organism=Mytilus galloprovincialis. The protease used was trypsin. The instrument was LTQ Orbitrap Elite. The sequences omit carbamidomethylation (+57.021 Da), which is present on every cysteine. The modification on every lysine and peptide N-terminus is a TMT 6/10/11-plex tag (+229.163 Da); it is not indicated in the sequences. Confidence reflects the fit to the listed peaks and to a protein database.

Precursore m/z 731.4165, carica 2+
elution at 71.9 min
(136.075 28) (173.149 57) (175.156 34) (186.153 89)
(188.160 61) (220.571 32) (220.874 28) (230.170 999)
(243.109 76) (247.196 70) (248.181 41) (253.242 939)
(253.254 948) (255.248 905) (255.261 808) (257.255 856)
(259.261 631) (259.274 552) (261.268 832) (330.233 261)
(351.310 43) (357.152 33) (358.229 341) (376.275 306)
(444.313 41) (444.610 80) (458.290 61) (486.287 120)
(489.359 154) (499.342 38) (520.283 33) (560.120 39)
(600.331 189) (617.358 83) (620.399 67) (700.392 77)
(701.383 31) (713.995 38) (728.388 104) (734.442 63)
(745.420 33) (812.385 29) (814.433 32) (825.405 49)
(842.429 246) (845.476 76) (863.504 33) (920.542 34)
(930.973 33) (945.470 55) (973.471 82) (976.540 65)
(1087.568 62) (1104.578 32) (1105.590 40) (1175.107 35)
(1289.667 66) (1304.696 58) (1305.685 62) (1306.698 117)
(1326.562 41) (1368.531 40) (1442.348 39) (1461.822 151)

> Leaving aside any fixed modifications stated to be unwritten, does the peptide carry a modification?
No modification to report.

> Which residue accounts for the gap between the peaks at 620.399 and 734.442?
Measured gap 114.043 versus residue mass 114.043: a match to asparagine (N).

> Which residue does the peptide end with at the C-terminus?
Lysine, written K.

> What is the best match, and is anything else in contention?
{"QQNQNMLK": "99%"}

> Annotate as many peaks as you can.
230.170 = cleaved tag | 330.233 = a1 | 358.229 = b1 | 376.275 = y1 | 458.290 = a2 | 486.287 = b2 | 489.359 = y2 | 600.331 = b3 | 620.399 = y3 | 700.392 = a4 | 728.388 = b4 | 734.442 = y4 | 814.433 = a5 | 825.405 = b5-NH3 | 842.429 = b5 | 845.476 = y5-NH3 | 945.470 = a6 | 973.471 = b6 | 976.540 = y6 | 1087.568 = y7-NH3 | 1461.822 = p

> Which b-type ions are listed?
b1, b2, b3, b4, b5 and b6.

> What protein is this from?
Protein odr-4 homolog (MGAL_10B038810, A0A8B6GPU9), residues 202 to 209; it is shared, with other genes numbering 1.

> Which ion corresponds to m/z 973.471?
Identity of m/z 973.471: b6 - the first 6 residues (QQNQNM), charge 1+.

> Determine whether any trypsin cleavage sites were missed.
None.